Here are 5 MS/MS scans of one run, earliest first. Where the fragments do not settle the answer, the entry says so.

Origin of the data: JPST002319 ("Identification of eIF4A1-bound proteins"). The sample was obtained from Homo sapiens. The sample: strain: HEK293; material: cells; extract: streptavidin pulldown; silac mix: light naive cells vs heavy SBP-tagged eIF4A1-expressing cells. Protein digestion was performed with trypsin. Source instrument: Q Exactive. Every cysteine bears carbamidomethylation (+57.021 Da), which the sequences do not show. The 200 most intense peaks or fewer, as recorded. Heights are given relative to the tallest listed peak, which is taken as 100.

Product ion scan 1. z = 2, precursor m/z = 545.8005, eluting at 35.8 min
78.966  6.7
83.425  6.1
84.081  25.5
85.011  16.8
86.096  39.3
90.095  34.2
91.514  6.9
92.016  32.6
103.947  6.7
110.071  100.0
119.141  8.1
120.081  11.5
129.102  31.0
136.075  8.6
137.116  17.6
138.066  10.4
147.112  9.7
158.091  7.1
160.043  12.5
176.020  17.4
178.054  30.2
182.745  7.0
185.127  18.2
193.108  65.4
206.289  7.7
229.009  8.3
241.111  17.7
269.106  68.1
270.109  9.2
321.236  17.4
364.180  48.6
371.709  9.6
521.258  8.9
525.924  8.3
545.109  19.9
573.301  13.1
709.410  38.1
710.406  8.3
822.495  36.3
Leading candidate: HMLPSGFR[+10.0083]K[+8.0142]
Est. probability: 50%
Next best: something unlisted [50%]
Explained peaks: 86.096 imm. L/I | 110.071 imm. H | 120.081 imm. F | 137.116 y1-18 | 241.111 a2 | 269.106 b2 | 270.109 b2 M+1 | 321.236 y2 | 364.180 b3-18 | 709.410 y6 | 822.495 y7

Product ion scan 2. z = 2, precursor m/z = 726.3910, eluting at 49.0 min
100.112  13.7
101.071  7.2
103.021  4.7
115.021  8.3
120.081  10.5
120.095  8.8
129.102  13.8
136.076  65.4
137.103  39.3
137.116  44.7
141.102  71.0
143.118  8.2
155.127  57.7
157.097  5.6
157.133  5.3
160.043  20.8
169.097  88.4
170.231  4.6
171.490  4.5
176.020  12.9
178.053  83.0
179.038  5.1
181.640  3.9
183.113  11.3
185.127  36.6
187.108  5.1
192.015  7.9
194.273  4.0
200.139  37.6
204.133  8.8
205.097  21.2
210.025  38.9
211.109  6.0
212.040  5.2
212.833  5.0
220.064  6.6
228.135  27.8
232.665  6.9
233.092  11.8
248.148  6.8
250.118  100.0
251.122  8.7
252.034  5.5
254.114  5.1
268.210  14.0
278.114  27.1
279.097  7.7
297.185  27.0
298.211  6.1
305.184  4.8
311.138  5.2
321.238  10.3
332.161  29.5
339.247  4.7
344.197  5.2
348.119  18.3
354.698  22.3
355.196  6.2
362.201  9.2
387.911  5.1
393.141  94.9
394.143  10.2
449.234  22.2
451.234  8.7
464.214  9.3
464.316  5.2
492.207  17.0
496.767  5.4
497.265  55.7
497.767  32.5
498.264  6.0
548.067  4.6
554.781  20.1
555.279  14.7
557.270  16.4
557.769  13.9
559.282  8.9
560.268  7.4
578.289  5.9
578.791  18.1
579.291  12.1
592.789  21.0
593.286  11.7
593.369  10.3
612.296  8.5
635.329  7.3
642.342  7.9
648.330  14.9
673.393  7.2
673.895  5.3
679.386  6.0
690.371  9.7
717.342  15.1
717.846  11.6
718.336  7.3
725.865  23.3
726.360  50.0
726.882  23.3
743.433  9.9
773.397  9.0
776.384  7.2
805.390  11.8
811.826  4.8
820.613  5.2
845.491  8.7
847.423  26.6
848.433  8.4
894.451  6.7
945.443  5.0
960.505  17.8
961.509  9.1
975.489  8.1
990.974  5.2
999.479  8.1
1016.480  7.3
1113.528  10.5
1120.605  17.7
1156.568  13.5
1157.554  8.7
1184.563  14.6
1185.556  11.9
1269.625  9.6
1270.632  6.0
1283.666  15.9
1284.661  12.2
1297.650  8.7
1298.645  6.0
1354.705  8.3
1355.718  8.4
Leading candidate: PAYFQR[+10.0083]PENALK[+8.0142]
Est. probability: 99%
Explained peaks: 101.071 imm. Q | 120.081 imm. F | 136.076 imm. Y | 137.116 y1-18 | 141.102 a2 | 155.127 y1 | 169.097 b2 | 268.210 y2 | 321.238 y3-18 | 332.161 b3 | 339.247 y3 | 557.270 b9^2 | 557.769 b9^2 M+1 | 592.789 b10^2 | 593.286 b10^2 M+1 | 642.342 y10^2 | 679.386 y6 | 773.397 b6 | 845.491 y7 | 999.479 b8 | 1113.528 b9 | 1120.605 y9 | 1156.568 a10 | 1184.563 b10 | 1185.556 b10 M+1 | 1283.666 y10 | 1284.661 y10 M+1 | 1297.650 b11 | 1298.645 b11 M+1 | 1354.705 y11 | 1355.718 y11 M+1

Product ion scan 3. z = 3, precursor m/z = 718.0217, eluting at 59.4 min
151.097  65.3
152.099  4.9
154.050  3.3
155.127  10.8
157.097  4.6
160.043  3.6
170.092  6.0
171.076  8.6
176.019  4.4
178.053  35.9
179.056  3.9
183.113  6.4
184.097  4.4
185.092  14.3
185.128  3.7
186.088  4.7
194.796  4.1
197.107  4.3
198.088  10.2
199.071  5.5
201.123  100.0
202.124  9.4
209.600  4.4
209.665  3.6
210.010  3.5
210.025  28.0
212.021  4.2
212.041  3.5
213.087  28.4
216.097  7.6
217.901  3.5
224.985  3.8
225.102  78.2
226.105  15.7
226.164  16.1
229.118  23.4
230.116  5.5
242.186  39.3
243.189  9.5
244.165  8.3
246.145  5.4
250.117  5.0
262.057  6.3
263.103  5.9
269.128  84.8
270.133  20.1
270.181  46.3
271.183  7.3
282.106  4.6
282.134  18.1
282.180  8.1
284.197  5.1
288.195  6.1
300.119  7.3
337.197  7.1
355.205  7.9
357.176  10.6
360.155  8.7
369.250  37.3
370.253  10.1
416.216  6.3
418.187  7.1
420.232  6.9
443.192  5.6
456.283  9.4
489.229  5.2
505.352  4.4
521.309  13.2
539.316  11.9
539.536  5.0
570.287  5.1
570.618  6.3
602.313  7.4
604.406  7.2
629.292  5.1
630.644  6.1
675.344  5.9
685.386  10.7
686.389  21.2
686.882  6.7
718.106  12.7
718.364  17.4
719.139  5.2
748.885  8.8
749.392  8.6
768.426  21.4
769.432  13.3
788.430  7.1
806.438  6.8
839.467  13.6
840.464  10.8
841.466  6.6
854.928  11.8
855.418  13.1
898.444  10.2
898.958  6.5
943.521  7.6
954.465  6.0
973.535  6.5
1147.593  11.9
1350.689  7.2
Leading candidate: DLQSPDFTTGFHSDK[+8.0142]IEAK[+8.0142]
Est. probability: 99%
Explained peaks: 155.127 y1 | 201.123 a2 | 202.124 a2 M+1 | 226.164 y2 | 229.118 b2 | 282.106 internal SPD-18 | 300.119 internal SPD | 337.197 y3-18 | 355.205 y3 | 357.176 b3 | 360.155 internal PDF | 604.406 y5 | 675.344 y12^2 | 748.885 y13^2 | 749.392 y13^2 M+1 | 854.928 y15^2 | 898.444 y16^2 | 943.521 y8 | 1147.593 y10

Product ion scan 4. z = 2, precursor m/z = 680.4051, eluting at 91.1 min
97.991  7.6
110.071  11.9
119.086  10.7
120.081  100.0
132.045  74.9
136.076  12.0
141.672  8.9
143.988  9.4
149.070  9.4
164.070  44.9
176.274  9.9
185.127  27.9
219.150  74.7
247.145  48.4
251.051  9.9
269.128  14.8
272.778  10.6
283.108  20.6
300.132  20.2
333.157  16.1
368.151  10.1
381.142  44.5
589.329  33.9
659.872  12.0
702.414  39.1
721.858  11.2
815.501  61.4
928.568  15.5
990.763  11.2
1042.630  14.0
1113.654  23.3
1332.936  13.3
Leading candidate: VFANILLYIQR[+10.0083]
Est. probability: 99%
Explained peaks: 120.081 imm. F | 136.076 imm. Y | 185.127 y1 | 219.150 a2 | 247.145 b2 | 333.157 internal FAN | 589.329 y4 | 702.414 y5 | 815.501 y6 | 928.568 y7 | 1042.630 y8 | 1113.654 y9

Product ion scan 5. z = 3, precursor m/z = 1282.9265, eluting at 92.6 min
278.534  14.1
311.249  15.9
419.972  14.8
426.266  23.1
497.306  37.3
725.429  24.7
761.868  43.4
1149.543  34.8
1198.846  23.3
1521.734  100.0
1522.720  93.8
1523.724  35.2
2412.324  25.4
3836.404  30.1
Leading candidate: IYEGQVEVTGDEYNVESIDGQPGAFTCYLDAGLAR[+10.0083]
Est. probability: 60%
Next best: something unlisted [40%]
Explained peaks: 426.266 y4 | 497.306 y5 | 725.429 y7 | 1149.543 y10 | 1521.734 y14